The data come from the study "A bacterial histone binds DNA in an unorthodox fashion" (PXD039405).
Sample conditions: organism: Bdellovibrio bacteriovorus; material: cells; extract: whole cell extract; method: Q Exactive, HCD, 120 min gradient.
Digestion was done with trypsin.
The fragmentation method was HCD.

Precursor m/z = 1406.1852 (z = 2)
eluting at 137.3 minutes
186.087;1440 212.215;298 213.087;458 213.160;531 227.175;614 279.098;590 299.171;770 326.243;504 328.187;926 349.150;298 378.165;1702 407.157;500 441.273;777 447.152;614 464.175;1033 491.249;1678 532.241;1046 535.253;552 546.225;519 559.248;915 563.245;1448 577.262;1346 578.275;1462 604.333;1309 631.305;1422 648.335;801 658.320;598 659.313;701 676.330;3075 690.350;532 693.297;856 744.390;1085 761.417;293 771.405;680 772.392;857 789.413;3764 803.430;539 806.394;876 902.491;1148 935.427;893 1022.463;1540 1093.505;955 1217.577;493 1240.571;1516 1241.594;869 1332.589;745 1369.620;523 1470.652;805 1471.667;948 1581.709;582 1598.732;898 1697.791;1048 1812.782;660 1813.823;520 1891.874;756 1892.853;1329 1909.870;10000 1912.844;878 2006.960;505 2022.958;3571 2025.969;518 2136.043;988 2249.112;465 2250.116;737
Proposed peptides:
  GQYDVLILPDVQTEFASELDSSEQK 0.99
Share of listed intensity explained: 81% | Backbone bonds with an ion: 20 of 24 | Protein's organism: Bdellovibrio bacteriovorus | Measured neutral mass: 2810.356 Da
What each peak is:
y4 491.25
y5 578.28
y6 693.30
y7 806.39
y8 935.43
y9 1022.46
y10 1093.51
y11 1240.57
y12 1369.62
y13 1470.65
y14 1598.73
y15 1697.79
y16 1812.78
y17 1909.87
y18 2022.96
y19 2136.04
y20 2249.11
b2 186.09
b3 349.15
b4 464.18
b5 563.25
b6 676.33
b7 789.41
b8 902.49
y14-17 1581.71
y17-18 1891.87
y17-17 1892.85
b4-17 447.15
b5-17 546.23
b6-18 658.32
b6-17 659.31
b7-18 771.41
b7-17 772.39
a5 535.25
a6 648.34
a7 761.42
int(PD) 213.09
int(VL) 213.16
int(LI) 227.18
int(YD) 279.10
int(VLI) 326.24
int(DVL) 328.19
int(YDV) 378.17
int(QYD) 407.16
int(DVLI) 441.27
y13 isotope 1471.67
y20 isotope 2250.12